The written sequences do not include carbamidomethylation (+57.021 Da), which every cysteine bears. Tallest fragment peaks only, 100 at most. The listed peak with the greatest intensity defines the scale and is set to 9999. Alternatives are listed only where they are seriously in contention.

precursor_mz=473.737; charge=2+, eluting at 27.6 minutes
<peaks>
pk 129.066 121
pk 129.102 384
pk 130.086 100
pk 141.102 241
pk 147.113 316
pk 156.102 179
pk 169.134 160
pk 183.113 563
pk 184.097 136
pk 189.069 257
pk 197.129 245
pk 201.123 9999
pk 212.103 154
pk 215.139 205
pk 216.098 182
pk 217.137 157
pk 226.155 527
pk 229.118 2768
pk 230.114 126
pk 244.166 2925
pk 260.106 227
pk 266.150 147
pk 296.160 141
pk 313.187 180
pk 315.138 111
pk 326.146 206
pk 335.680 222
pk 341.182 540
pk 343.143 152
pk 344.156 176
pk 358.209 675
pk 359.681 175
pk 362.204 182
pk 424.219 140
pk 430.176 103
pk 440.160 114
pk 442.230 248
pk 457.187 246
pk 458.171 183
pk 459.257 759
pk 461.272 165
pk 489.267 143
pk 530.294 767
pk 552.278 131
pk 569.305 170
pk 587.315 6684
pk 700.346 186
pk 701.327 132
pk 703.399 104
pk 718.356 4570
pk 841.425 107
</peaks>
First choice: DLMGATNPK
Confidence: 99%
Modifications: none
Chemical formula: C39H67N11O14S
Monoisotopic mass: 945.4590 Da
Share of listed intensity explained: 88%
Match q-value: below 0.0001
Protein: Nucleoside diphosphate kinase (ndk, A0AA86AJ08)
Position in protein: 86-94
Taxon: Sulfurospirillum multivorans
Neutral mass: 945.459 Da
Residues whose order the peaks leave open: D1-L2
Fragment annotation: 129.066: internal GA | 129.102: y1-H2O | 130.086: y1-NH3 | 147.113: y1 | 189.069: internal MG | 201.123: a2 | 212.103: internal NP | 216.098: internal TN | 226.155: y2-H2O | 229.118: b2 | 230.114: internal GAT | 244.166: y2 | 260.106: internal MGA | 341.182: y3-NH3 | 344.156: internal GATN | 358.209: y3 | 359.681: y7^2 | 442.230: y4-NH3 | 459.257: y4 | 530.294: y5 | 569.305: y6-H2O | 587.315: y6 | 700.346: y7-H2O | 701.327: y7-NH3 | 718.356: y7

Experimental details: The study's record names Sulfurospirillum multivorans and Sulfurospirillum cavolei NBRC 109482. Recorded for this sample: material: cells; extract: crude extract, short SDS gel cleanup. Proteins were proteolysed with trypsin. Instrument and fragmentation method: Orbitrap Fusion, HCD.